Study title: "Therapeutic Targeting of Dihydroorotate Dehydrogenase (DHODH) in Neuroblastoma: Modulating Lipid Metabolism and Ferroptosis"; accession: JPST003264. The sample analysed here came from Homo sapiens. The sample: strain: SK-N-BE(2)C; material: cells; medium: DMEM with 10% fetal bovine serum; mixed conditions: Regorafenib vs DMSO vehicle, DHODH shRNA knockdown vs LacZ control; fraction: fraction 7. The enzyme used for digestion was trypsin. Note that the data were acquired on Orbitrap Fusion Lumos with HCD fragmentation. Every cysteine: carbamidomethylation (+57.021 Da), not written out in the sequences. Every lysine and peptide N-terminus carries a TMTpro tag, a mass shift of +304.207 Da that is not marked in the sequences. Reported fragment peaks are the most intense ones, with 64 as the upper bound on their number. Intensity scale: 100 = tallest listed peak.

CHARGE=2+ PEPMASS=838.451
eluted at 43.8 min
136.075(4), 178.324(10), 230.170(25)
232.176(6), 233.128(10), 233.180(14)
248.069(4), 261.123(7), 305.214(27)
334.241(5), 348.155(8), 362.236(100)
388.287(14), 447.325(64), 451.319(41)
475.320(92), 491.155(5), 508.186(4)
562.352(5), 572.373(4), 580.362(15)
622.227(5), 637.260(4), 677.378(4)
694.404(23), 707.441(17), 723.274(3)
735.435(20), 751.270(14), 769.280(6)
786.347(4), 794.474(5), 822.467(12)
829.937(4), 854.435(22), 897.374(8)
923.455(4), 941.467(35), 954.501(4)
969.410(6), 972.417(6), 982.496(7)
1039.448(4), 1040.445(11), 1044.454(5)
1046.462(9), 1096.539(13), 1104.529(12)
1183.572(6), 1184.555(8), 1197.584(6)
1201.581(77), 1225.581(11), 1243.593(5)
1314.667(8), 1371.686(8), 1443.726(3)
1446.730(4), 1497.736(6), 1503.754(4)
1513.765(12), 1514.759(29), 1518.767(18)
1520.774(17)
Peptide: GLPYSCNEK
Chance of being right: 99%
Other contenders: none in contention
PTMs: only the fixed ones | Formula: C61[13C]14H120N14[15N]4O22S | Calculated monoisotopic mass: 1674.8896 Da | Bond coverage: 8 of 8 | Source protein: G-rich sequence factor 1 (GRSF1, Q12849) | Residues: 256-264 | Neutral mass: 1674.887 Da | Order not fixed by the main ion series: none
Interpreted peaks: b1 (362.236) | b2 (475.320) | y7 (1201.581) | a2 (447.325) | y1 (451.319) | y5 (941.467) | tag ion (305.214) | y3 (694.404) | y4 (854.435) | b4 (735.435) | a4 (707.441) | y2 (580.362) | internal PYSCNE (751.270) | b7 (1096.539) | b5 (822.467) | y6 (1104.529) | b8 (1225.581) | internal PY-CO (233.128) | y7-NH3 (1184.555) | y8 (1314.667) | internal PYS (348.155) | internal PY (261.123) | b6 (982.496) | y7-H2O (1183.572) | a8 (1197.584) | a1 (334.241) | y2-H2O (562.352) | internal SCNE (491.155) | internal PYSCN (622.227) | a5 (794.474) | a6 (954.501) | y3-NH3 (677.378) | internal PYSC (508.186) | y5-H2O (923.455) | Imm-Y (136.075) | internal SC (248.069) | b3 (572.373) | p-NH3++ (829.937)